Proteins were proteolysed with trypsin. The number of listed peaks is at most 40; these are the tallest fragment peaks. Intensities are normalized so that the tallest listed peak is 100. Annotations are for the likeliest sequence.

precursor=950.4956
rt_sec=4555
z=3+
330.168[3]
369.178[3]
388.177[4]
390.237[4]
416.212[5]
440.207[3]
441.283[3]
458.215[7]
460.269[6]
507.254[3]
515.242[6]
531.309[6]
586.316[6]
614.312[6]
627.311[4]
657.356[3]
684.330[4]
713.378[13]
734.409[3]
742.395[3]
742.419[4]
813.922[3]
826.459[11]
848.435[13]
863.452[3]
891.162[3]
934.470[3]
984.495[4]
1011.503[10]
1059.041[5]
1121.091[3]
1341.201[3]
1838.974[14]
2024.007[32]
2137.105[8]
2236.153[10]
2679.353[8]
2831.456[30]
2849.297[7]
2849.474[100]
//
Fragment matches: 460.27 [y4], 531.31 [y5 +A], 848.44 [y8 +DTT], 1011.50 [y9 +Y], 627.31 [y11++ +EL], 684.33 [y12++ +N], 934.47 [y17++], 2024.01 [y19 +GV], 2137.11 [y20 +L], 2236.15 [y21 +V], 2679.35 [y26], 458.22 [b5], 515.24 [b6 +G], 614.31 [b7 +V], 713.38 [b8 +V], 826.46 [b9 +L], 863.45 [b18++], 1838.97 [b19 +L], 1059.04 [b21++ +YD], 416.21 [y8-NH3++], 369.18 [b4-H2O], 440.21 [b5-H2O], 586.32 [a7], 2849.47 [precursor]
Suggested sequence: VATDAGVVLGVSGKDINELYDTTAAIEK - 0.99
PTMs: none
Elemental formula: C124H205N31O45
Matched intensity: 77%
Bonds covered: 15 of 27
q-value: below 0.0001
Measured neutral mass: 2848.465 Da
Order taken from the database: V1-A2, T3-A5, G10-V11, S12-I16, A25-K28